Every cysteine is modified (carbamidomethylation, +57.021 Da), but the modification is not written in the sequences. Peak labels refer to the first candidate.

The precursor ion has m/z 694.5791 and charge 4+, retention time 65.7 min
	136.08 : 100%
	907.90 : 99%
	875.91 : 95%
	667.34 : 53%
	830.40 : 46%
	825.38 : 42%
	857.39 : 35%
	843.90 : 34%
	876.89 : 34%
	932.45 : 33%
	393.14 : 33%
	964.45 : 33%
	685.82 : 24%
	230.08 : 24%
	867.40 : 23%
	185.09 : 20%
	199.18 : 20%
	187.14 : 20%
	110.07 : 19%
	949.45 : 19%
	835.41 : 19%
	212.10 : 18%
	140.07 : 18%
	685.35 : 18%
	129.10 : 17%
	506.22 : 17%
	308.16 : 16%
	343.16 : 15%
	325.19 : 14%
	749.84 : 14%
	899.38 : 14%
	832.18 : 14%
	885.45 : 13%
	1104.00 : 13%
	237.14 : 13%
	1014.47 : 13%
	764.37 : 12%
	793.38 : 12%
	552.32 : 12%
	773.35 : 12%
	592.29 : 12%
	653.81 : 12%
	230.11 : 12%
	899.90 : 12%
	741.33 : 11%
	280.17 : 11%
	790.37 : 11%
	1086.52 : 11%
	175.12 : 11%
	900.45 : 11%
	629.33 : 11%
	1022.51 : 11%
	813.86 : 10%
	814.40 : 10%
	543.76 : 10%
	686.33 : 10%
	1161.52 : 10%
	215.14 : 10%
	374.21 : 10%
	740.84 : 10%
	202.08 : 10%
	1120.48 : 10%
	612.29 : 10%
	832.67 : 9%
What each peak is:
- 175.12: y1 +R
- 374.21: y3 +AQ
- 592.29: y5 +AM[+15.9949]
- 764.37: y7 +AT
- 835.41: y8 +A
- 949.45: y9 +N
- 1086.52: y10 +H
- 543.76: y10++
- 612.29: y11++ +H
- 685.82: y12++ +M[+15.9949]
- 749.84: y13++ +Q
- 813.86: y14++ +Q
- 857.39: y15++ +S
- 907.90: y16++ +T
- 964.45: y17++ +I
- 230.11: b2 +QT
- 685.35: b6
- 1022.51: y10-CH4SO
- 653.81: y12-CH4SO++
- 740.84: y13-H2O++
- 741.33: y13-NH3++
- 825.38: y15-CH4SO++
- 875.91: y16-CH4SO++
- 899.38: y16-NH3++
- 932.45: y17-CH4SO++
- 212.10: b2-H2O
- 325.19: b3-H2O
- 552.32: b5-H2O
- 667.34: b6-H2O
- 830.40: b7-H2O
- 187.14: int(TI-CO)
- 202.08: int(ND-CO)
- 215.14: int(TI)
- 230.08: int(ND)
- 343.16: int(IND)
- 393.14: int(NDY)
- 506.22: int(INDY)
- 110.07: immonium H
- 136.08: immonium Y
Proposed peptide: QTIINDYITSQQM[+15.9949]HHNAATAM[+15.9949]AQR
Reliability: 99%
Mods: oxidation on M13 and oxidation on M21 | Calculated monoisotopic mass: 2774.2864 Da | Mass error: +0.3 ppm | Backbone bonds with an ion: 16 of 23 | Observed mass: 2774.287 Da | Order not fixed by the main ion series: Q1-T2, I3-D6, A18-T19, A20-M21, A22-Q23

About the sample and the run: Proteolysis was carried out with trypsin. The peptide ions were fragmented by HCD.